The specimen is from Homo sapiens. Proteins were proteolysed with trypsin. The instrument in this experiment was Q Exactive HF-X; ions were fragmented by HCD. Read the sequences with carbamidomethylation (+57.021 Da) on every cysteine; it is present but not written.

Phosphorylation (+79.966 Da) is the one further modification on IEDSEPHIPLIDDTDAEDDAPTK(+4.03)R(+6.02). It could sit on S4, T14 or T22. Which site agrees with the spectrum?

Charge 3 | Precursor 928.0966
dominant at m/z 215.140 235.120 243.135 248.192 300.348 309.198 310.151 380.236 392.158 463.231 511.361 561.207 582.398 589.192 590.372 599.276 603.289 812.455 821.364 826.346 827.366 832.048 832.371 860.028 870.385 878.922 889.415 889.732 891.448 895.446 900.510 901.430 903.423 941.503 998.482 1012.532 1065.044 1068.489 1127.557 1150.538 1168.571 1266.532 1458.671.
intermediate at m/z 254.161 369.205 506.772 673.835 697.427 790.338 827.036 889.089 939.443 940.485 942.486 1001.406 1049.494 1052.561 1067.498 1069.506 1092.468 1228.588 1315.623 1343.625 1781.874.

It is on S4, making the peptide IEDS(+79.97)EPHIPLIDDTDAEDDAPTK(+4.03)R(+6.02). S4 accounts for y16^2 at 891.448, y19^2 at 1065.044 and y13 at 1458.671, which T14 cannot do. Putting the modification on S4 matches y7 at 812.455, y16^2 at 891.448 and y8 at 941.503; putting it on T22 does not.

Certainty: 99%
Fragment assignments: 511.361: y4, 582.398: y5, 697.427: y6, 812.455: y7, 941.503: y8, 1012.532: y9, 506.772: y9^2, 1127.557: y10, 1228.588: y11, 1343.625: y12, 1458.671: y13, 1781.874: y16, 891.448: y16^2, 1065.044: y19^2, 243.135: b2, 1001.406: b8, 790.338: b7-H3PO4, 903.423: b8-H3PO4, 215.140: a2, 895.446: precursor-H3PO4^3